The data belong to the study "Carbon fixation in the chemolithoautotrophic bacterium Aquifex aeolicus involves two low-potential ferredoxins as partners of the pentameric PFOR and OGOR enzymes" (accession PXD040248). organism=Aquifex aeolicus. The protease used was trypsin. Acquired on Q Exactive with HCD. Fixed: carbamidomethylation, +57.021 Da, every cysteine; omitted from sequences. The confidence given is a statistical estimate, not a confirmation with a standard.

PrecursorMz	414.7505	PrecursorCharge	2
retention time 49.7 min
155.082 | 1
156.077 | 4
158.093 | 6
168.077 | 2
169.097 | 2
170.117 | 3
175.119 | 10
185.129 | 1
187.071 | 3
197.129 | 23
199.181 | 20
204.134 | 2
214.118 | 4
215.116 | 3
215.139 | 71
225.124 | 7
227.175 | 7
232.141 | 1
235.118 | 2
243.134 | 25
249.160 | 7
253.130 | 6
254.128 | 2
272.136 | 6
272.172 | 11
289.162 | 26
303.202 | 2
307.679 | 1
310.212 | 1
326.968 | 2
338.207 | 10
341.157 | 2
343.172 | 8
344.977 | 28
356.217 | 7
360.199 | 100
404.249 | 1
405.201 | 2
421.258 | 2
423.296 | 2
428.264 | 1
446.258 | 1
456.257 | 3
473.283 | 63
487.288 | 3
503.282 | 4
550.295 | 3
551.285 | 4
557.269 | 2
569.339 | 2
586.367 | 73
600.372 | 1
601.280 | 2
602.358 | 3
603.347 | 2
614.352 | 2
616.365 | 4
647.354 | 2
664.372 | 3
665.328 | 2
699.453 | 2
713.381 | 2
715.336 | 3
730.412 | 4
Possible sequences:
1. EILIAGGR (secure)
Modified residues: none | Chemical formula: C36H65N11O11 | Calculated monoisotopic mass: 827.4865 Da | Mass error: -0.1 ppm | Intensity explained: 73% | Bond coverage: 7 of 7 | Protein's organism: Aquifex aeolicus | Measured neutral mass: 827.486 Da | Stretches of unproven order: none
Marked peaks: 158.093 (y1-NH3), 175.119 (y1), 185.129 (internal IA), 199.181 (internal IL-CO), 215.116 (y2-NH3), 215.139 (a2), 225.124 (b2-H2O), 227.175 (internal IL), 232.141 (y2), 243.134 (b2), 272.136 (y3-NH3), 289.162 (y3), 338.207 (b3-H2O), 343.172 (y4-NH3), 356.217 (b3), 360.199 (y4), 456.257 (y5-NH3), 473.283 (y5), 569.339 (y6-NH3), 586.367 (y6), 699.453 (y7)